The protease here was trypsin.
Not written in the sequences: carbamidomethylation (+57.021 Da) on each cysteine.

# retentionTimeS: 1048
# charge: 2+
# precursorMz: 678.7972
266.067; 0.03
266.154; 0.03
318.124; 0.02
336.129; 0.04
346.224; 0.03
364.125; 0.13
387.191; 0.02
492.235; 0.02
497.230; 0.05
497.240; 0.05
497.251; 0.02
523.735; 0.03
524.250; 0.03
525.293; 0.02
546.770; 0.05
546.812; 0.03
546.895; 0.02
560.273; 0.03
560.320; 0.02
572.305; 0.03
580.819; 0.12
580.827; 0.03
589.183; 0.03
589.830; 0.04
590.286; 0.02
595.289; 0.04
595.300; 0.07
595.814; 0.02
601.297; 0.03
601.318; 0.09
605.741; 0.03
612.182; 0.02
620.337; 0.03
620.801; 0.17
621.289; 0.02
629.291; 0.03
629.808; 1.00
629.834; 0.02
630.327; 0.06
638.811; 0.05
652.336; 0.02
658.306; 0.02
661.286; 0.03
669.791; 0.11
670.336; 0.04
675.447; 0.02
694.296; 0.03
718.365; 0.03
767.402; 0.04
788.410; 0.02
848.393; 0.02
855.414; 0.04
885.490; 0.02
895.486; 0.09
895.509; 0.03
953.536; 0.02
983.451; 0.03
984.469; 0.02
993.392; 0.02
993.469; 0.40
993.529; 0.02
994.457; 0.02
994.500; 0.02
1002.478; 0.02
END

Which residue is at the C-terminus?
It is lysine (K).

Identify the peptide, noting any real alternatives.
S(+79.97)PVPKS(+79.97)PVEEK
Estimated probability: 99%

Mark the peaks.
601.318 → y(5)+
993.469 → y(8)+
497.240 → y(8)++
546.770 → y(9)++
595.300 → y(10)++
364.125 → b(3)+
605.741 → b(10)++
387.191 → y(3)-H2O+
670.336 → y(6)-H3PO4+
895.486 → y(8)-H3PO4+
266.154 → b(3)-H3PO4+
658.306 → b(6)-H3PO4+
983.451 → b(9)-H3PO4+
492.235 → b(9)-H3PO4++
336.129 → a(3)+
629.808 → precursor-H3PO4++
669.791 → precursor-H2O++

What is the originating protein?
Neurofilament medium polypeptide (NEFM, P07197), residues 615 to 625.

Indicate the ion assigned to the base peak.
The peak at m/z 629.808 comes from precursor-H3PO4++, that is, the whole peptide after loss of phosphoric acid.